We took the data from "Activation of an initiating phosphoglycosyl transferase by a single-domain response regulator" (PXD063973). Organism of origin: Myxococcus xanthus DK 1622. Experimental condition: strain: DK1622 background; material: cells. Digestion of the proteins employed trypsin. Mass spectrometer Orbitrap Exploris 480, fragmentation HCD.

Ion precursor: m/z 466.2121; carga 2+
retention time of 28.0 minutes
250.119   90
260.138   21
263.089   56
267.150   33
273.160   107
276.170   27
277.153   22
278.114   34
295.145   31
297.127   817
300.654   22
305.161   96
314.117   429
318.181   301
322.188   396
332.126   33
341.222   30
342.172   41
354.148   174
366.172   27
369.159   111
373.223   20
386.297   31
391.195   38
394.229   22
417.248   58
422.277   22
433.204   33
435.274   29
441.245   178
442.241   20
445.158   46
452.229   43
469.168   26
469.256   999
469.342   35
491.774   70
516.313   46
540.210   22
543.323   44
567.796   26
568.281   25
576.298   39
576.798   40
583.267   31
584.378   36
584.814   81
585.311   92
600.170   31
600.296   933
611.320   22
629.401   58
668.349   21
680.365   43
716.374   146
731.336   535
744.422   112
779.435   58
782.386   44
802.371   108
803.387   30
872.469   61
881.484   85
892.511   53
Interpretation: EAMMFFR [99%]
Precursor mass error: +0.5 ppm; Intensity explained: 52%; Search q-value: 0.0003; Organism: Myxococcus xanthus; Measured neutral mass: 930.410 Da; Termini: one end was not made by the enzyme; Order not shown by the fragments: F6-R7
Peak labels:
mz,ion
263.089,internal MM
267.150,internal FF-CO
295.145,internal FF
300.654,y4 2+
305.161,y2-NH3
314.117,b3-H2O
322.188,y2
332.126,b3
366.172,y5 2+
445.158,b4-H2O
452.229,y3-NH3
469.256,y3
583.267,y4-NH3
600.296,y4
731.336,y5
802.371,y6